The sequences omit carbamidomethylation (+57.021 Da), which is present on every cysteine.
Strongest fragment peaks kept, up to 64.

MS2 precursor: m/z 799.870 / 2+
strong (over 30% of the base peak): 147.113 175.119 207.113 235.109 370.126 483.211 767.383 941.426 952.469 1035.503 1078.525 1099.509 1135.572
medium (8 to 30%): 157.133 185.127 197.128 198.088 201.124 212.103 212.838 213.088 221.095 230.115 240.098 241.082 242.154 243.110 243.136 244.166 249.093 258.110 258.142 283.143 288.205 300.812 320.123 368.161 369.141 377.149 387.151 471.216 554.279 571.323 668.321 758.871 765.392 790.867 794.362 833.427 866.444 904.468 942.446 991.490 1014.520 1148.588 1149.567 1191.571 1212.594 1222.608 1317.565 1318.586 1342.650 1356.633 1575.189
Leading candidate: QEELM(ox)GQVNTFMR (99%)
Calculated monoisotopic mass: 1597.7229 Da
Bond coverage: 8 of 12
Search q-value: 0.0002
Protein match: Deoxyguanosine kinase (Dguok, A0A0G2K478)
Precursor neutral mass: 1597.725 Da
Peak labels:
m/z 175.119: y1
m/z 230.115: a2
m/z 240.098: b2-H2O
m/z 241.082: b2-NH3
m/z 258.110: b2
m/z 369.141: b3-H2O
m/z 370.126: b3-NH3
m/z 387.151: b3
m/z 483.211: b4-NH3
m/z 554.279: y4
m/z 668.321: y5
m/z 767.383: y6
m/z 790.867: precursor-H2O²⁺
m/z 952.469: y8
m/z 1035.503: y9-CH4SO
m/z 1099.509: y9
m/z 1148.588: y10-CH4SO
m/z 1212.594: y10

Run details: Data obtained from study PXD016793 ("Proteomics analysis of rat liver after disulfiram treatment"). Sample origin: Rattus norvegicus. Conditions of this sample: strain: Sprague-Dawley; material: liver; treatment: disulfiram; dose: 100 mg/kg body weight; medium: standard diet; time: 12 weeks. Protein cleavage by trypsin. Fragment spectra were generated by HCD and measured on Q Exactive.